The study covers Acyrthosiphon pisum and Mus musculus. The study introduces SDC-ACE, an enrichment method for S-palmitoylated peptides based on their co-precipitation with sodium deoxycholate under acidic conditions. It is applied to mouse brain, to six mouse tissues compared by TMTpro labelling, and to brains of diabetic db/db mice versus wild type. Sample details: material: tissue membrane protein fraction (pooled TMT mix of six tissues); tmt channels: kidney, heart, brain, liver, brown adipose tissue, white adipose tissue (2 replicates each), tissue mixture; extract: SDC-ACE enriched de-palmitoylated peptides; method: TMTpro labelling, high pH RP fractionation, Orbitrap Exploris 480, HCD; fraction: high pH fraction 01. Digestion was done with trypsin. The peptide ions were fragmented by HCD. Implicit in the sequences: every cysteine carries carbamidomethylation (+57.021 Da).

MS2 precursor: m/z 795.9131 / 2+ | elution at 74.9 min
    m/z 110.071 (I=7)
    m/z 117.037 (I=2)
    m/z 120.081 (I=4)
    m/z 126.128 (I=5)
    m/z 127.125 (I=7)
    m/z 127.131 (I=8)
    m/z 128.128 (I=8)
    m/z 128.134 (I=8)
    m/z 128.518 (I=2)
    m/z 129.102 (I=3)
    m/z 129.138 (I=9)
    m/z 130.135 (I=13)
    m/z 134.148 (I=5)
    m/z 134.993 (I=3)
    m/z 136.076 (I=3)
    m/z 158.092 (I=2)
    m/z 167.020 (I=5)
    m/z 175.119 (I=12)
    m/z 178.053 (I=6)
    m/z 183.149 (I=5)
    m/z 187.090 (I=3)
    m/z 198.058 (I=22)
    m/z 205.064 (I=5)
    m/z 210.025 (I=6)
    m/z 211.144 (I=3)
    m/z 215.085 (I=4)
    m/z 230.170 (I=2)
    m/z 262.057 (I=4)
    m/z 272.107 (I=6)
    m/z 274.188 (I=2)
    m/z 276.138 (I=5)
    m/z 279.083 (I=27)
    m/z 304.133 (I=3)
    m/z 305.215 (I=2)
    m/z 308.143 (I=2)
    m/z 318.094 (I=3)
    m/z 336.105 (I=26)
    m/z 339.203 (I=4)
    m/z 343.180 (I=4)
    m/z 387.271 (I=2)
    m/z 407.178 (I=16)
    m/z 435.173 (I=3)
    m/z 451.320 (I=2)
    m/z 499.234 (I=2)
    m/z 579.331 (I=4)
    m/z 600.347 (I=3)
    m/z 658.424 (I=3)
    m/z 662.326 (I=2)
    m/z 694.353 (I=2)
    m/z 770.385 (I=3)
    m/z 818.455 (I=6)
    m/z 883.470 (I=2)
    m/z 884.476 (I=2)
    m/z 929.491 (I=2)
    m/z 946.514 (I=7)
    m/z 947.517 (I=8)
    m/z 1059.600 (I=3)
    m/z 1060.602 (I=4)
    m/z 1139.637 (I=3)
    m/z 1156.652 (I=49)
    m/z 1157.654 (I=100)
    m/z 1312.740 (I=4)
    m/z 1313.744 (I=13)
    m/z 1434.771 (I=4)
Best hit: MM(ox)GVPLQCSALLVR (0.50); M(ox)MGVPLQCSALLVR (0.45)
These differ only in where the modification sits.
Labelled peaks (best match): 158.092 y1-NH3 | 175.119 y1 | 215.085 b2-CH4SO | 272.107 b3-CH4SO | 274.188 y2 | 279.083 b2 | 304.133 internal M(ox)GV | 318.094 b3-H2O | 336.105 b3 | 339.203 internal PLQ | 387.271 y3 | 407.178 a4 | 435.173 b4 | 499.234 internal PLQC | 658.424 y6 | 818.455 y7 | 929.491 y8-NH3 | 946.514 y8 | 947.517 y8 M+1 | 1059.600 y9 | 1156.652 y10 | 1312.740 y12